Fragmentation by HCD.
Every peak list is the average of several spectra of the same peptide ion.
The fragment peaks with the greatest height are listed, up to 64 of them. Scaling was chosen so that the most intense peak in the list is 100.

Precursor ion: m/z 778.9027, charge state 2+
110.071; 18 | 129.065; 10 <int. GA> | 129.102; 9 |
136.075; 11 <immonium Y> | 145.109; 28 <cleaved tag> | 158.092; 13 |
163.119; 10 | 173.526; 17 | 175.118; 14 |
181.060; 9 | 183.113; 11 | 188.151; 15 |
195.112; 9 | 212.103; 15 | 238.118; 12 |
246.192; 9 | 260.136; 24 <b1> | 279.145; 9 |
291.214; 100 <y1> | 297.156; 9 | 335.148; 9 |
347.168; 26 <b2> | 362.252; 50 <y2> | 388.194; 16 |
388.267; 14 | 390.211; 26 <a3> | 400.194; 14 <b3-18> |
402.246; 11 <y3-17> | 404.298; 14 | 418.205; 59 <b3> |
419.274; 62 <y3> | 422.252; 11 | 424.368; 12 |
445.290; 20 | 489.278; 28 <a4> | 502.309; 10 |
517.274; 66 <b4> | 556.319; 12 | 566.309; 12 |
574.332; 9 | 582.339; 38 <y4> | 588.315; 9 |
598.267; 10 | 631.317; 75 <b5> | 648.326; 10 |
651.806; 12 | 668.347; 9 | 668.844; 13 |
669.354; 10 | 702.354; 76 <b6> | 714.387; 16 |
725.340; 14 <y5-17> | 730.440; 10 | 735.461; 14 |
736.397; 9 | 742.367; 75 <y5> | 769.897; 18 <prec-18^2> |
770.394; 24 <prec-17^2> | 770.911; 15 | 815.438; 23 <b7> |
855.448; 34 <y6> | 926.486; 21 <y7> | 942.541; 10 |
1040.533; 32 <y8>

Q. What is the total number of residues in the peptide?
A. It has 12 residues.

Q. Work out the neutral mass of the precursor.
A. 1555.791 Da, found by subtracting 1.00728 from the m/z and multiplying the difference by 2.

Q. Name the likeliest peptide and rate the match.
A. [iTRAQ4plex]-DSAVNAIC[Carbamidomethyl]YGAK[iTRAQ4plex]
Assignment confidence: very high, 99%

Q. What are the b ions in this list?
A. b1, b2, b3, b4, b5, b6 and b7.

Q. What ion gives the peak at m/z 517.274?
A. The ion b4 gives the peak at m/z 517.274; it corresponds to the first 4 residues (DSAV), charge 1+.